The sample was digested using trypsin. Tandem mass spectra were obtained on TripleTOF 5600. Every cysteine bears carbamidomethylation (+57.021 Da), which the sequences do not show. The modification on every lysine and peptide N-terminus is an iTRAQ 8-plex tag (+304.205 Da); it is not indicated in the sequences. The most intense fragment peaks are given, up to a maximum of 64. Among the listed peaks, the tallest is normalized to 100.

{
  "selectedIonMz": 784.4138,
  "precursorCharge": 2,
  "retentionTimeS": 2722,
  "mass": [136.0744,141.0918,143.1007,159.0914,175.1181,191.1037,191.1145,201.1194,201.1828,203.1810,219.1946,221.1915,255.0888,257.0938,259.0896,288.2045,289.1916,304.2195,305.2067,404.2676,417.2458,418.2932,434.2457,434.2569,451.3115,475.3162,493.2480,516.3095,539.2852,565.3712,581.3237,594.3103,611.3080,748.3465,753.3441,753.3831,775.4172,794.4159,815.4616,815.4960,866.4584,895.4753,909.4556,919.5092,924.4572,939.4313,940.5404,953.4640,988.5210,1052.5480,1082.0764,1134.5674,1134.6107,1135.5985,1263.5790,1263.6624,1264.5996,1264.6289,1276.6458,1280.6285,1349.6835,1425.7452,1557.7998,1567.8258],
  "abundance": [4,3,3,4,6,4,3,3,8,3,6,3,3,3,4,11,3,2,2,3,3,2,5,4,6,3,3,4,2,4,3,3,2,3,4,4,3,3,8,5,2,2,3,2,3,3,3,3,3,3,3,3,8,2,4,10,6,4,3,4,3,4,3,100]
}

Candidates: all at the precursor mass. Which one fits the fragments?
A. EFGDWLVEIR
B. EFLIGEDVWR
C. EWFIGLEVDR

A.

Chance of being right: 0.98
Peak identities:
- 159.09: Imm-W
- 175.12: y_1+
- 288.20: y_2+
- 417.25: y_3+
- 434.26: b_1+
- 516.31: y_4+
- 581.32: b_2+
- 753.38: b_4+
- 775.42: precursor-H2O++
- 815.46: y_6+
- 1052.55: b_6+
- 1134.61: y_9+
- 1280.63: b_8+